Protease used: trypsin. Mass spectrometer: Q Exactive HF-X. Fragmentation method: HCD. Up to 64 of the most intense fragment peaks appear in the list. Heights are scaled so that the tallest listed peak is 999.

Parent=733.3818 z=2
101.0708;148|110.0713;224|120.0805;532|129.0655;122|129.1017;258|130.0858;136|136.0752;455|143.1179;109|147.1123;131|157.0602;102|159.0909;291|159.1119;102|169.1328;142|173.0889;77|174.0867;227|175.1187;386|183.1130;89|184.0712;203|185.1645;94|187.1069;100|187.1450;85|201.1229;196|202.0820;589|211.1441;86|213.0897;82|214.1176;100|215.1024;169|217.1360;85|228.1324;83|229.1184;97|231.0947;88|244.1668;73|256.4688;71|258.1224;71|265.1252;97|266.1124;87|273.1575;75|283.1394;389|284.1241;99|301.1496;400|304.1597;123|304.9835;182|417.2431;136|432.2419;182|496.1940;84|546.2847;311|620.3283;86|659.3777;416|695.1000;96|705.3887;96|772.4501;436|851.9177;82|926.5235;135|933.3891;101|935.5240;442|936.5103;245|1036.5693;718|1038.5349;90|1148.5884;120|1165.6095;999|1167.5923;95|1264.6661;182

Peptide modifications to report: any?
The answer is no.

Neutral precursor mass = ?
1464.749 Da, from (m/z − 1.00728) × 2.

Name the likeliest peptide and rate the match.
* NSVETYLIEIER	99%

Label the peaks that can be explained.
136.0752 [Imm-Y], 159.1119 [int SV-28], 174.0867 [a2], 175.1187 [y1], 184.0712 [b2-18], 187.1069 [int SV], 201.1229 [int VE-28], 202.0820 [b2], 229.1184 [int VE], 231.0947 [int ET], 273.1575 [a3], 283.1394 [b3-18], 284.1241 [b3-17], 301.1496 [b3], 304.1597 [y2], 417.2431 [y3], 546.2847 [y4], 659.3777 [y5], 772.4501 [y6], 935.5240 [y7], 1036.5693 [y8], 1148.5884 [y9-17], 1165.6095 [y9], 1264.6661 [y10]

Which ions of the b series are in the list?
b2 and b3.